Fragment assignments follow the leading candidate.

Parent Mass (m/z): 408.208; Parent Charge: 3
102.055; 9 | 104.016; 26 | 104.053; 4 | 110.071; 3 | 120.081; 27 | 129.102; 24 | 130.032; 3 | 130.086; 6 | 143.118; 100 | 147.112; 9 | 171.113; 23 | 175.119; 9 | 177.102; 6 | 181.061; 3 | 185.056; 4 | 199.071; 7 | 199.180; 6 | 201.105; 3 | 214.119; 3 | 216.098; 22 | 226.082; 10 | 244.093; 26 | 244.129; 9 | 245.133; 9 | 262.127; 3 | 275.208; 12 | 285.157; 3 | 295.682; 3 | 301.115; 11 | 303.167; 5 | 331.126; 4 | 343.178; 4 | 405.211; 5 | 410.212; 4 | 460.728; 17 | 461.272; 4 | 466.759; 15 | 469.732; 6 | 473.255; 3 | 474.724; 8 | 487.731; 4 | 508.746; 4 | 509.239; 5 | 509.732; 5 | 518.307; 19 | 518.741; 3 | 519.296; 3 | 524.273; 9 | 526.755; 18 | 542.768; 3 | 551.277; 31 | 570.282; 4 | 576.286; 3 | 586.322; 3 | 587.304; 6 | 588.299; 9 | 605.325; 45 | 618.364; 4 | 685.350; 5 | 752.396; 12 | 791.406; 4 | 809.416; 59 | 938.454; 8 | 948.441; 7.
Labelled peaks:
E immonium 102.055
F immonium 120.081
y1-H2O 129.102
y1-NH3 130.086
a2 143.118
y1 147.112
b2 171.113
internal-VN 214.119
internal-NE-CO 216.098
internal-NE-H2O 226.082
internal-NE 244.093
y2 275.208
b3 285.157
internal-NEG 301.115
y6²⁺ 303.167
internal-SGGE 331.126
y8²⁺ 405.211
y9-H2O²⁺ 460.728
y4 461.272
y9²⁺ 469.732
y10²⁺ 526.755
y11²⁺ 576.286
y6-NH3 588.299
y6 605.325
y7 752.396
y8-H2O 791.406
y8 809.416
y9 938.454
Hits:
* AVNEGFSGGEKK 99%
PTMs: none
Elemental formula: C52H83N15O19
Cleavages seen: 9 of 11
Taxon: Akkermansia muciniphila
Order taken from the database: S7-G8, G9-E10

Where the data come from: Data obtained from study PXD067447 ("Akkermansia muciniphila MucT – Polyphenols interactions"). The analysed material came from Akkermansia muciniphila ATCC BAA-835. Conditions of this sample: strain: MucT (ATCC BAA-835); material: cells; medium: basal medium; treatment: vehicle control; time: 12 h. Enzyme: trypsin. Spectra from Orbitrap Exploris 480, fragmentation method HCD.